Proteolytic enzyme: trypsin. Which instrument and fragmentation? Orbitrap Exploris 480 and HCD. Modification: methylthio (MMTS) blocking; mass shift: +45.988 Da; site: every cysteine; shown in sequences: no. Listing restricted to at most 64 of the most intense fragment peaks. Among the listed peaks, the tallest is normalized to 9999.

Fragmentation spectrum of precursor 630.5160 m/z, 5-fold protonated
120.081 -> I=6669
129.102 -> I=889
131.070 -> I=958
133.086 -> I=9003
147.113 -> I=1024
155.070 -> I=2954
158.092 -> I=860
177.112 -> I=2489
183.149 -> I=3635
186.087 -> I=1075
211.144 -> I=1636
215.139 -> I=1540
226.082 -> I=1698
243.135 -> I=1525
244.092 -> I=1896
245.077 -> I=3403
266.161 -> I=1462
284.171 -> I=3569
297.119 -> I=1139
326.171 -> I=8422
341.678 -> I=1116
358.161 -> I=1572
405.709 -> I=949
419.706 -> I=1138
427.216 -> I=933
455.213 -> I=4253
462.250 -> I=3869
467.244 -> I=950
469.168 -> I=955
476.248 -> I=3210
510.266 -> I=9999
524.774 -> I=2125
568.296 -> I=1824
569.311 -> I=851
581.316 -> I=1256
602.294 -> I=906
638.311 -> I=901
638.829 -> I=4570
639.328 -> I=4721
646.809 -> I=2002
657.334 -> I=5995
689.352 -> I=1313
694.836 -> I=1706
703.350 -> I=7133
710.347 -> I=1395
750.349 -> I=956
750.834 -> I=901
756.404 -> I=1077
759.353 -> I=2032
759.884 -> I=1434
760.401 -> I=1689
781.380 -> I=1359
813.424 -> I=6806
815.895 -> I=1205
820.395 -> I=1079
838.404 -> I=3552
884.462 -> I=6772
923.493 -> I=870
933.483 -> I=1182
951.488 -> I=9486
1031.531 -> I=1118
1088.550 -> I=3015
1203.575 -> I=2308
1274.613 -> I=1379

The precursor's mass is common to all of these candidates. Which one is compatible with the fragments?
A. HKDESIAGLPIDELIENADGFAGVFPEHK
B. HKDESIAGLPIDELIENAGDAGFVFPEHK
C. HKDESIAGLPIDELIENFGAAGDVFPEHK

HKDESIAGLPIDELIENADGFAGVFPEHK, option A. The b and y ion matches total 26 for A, 24 for B and 21 for C.

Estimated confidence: 99%
Peak annotations:
y1 +K: 147.113
y2 +H: 284.171
y4 +PE: 510.266
y5 +F: 657.334
y6 +V: 756.404
y7 +G: 813.424
y8 +A: 884.462
y9 +F: 1031.531
y10 +G: 1088.550
y11 +D: 1203.575
y11^2: 602.294
y12 +A: 1274.613
y13^2 +N: 694.836
y14^2 +E: 759.353
y15^2 +I: 815.895
b2 +HK: 266.161
b6: 710.347
b7 +A: 781.380
b8 +G: 838.404
b8^2: 419.706
b9 +L: 951.488
b9^2: 476.248
b10^2 +P: 524.774
b11^2 +I: 581.316
b12^2 +D: 638.829
b13^2 +E: 703.350
y1-H2O: 129.102
y5-H2O: 639.328
y14-H2O^2: 750.349
y14-NH3^2: 750.834
b8-H2O: 820.395
b9-H2O: 933.483
b9-H2O^2: 467.244
a9: 923.493
internal-NA-CO: 158.092
internal-LP-CO: 183.149
internal-NA: 186.087
internal-LP: 211.144
internal-EL-CO: 215.139
internal-EN-H2O: 226.082
internal-EL: 243.135
internal-EN: 244.092
internal-DE: 245.077
internal-PID: 326.171
internal-IDE: 358.161
internal-PIDE: 455.213
internal-PIDEL: 568.296
imm(F): 120.081